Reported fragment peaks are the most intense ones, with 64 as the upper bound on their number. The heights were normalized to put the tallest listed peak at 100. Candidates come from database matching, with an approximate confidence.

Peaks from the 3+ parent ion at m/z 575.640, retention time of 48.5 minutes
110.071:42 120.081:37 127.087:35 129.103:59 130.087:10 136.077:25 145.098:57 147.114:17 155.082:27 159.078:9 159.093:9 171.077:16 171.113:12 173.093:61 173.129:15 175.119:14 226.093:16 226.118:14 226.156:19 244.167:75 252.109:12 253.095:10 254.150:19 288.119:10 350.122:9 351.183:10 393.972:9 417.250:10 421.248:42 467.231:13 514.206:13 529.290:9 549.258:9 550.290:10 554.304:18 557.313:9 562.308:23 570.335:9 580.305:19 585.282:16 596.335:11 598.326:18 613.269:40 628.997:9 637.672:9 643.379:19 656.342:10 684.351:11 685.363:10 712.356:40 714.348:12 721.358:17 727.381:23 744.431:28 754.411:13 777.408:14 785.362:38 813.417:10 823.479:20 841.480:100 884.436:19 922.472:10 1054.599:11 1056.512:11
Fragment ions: imm. H (110.071), imm. F (120.081), y1-18 (129.103), y1-17 (130.087), a2 (145.098), y1 (147.114), b2-18 (155.082), int. TG (159.078), b2 (173.093), y2-18 (226.156), y2 (244.167), int. HN (252.109), int. DH (253.095), b3-18 (254.150), int. HNV (351.183), y8^2+ (421.248), int. FDHN (514.206), y11^2+ (596.335), int. PTGQTL (598.326), y6 (643.379), y13^2+ (727.381), y7 (744.431), b7 (785.362), y8-18 (823.479), y8 (841.480), b8 (884.436), y10 (1054.599)
Matches:
1) ATVFDHNVPTGQTLPK (very strong)
Formula: C77H121N21O24
Share of listed intensity explained: 60%
Protein match: Alpha-2-HS-glycoprotein (AHSG, A0A6J0V3W9)
Position in protein: 236-251
Taxon: Pogona vitticeps
Residues whose order the peaks leave open: A1-T2, F4-D5, G11-L14

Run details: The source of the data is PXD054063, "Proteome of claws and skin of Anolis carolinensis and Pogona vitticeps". Organisms in this study: Anolis carolinensis and Pogona vitticeps. The study tests whether genes linked to claws (hair keratin homologs and epidermal differentiation complex genes EDYM1 and EDCCs) are expressed as proteins in lizard claws. Claws or claw-bearing toes and skin of the green anole and bearded dragon were compared by shotgun proteomics. The sample: material: back skin. Digestion of the proteins employed trypsin. Data were collected with HCD fragmentation on Orbitrap Exploris 480.